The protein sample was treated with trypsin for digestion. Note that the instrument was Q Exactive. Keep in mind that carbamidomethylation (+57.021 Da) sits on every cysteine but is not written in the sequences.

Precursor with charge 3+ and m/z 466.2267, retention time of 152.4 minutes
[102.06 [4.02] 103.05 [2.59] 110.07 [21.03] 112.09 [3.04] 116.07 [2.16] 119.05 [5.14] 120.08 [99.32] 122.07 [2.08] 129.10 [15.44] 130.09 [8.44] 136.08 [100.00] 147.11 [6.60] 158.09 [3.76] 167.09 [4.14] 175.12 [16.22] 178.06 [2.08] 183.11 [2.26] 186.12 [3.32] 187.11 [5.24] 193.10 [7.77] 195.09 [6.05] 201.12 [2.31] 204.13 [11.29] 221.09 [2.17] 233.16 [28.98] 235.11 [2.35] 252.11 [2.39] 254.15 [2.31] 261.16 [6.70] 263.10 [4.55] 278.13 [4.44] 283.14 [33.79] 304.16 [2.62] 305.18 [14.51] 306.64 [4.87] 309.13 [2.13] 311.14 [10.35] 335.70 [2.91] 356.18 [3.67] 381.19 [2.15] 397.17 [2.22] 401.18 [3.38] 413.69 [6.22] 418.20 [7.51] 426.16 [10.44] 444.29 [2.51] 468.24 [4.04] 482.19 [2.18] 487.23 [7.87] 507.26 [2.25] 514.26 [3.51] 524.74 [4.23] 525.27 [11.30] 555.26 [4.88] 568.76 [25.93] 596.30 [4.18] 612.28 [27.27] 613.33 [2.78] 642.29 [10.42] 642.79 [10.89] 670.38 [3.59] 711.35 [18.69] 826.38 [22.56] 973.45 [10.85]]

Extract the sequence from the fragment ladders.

Taking the precursor at m/z 466.2267 with its charge of 3+, we get a neutral mass of 1395.658 Da.

y ladder (C-terminus first), start = water + proton (19.018):
y1 175.12: +156.10 = R
y2 304.16: +129.04 = E
y3 418.20: +114.04 = N
y4 555.26: +137.06 = H
y5 612.28: +57.02 = G
y6 711.35: +99.07 = V
y7 826.38: +115.03 = D
y8 973.45: +147.07 = F
Gap from the last y ion to MH+: 423.22 = residues not identified by this step

Result: {423.22}FDVGHNER, incomplete where a mass is shown.

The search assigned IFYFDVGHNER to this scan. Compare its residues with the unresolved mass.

423.22 = IFY (calculated 423.216)
The whole peptide comes to 1395.657 Da, against 1395.658 measured.

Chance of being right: 0.99
Fragment assignments:
y1+	175.12
y2+	304.16
y3+	418.20
y4+	555.26
y4++	278.13
y5+	612.28
y5++	306.64
y6+	711.35
y6++	356.18
y7+	826.38
y7++	413.69
y8+	973.45
y8++	487.23
y9++	568.76
y10++	642.29
b2+	261.16
y1-NH3+	158.09
y3-NH3+	401.18
a2+	233.16
int. GH-CO	167.09
int. GH	195.09
int. FD-CO	235.11
int. HN	252.11
int. FD	263.10
int. FY-CO	283.14
int. GHN	309.13
int. FY	311.14
int. YFD	426.16
immonium E	102.06
immonium H	110.07
immonium R-NH3	112.09
immonium F	120.08
immonium Y	136.08
y10++ 13C	642.79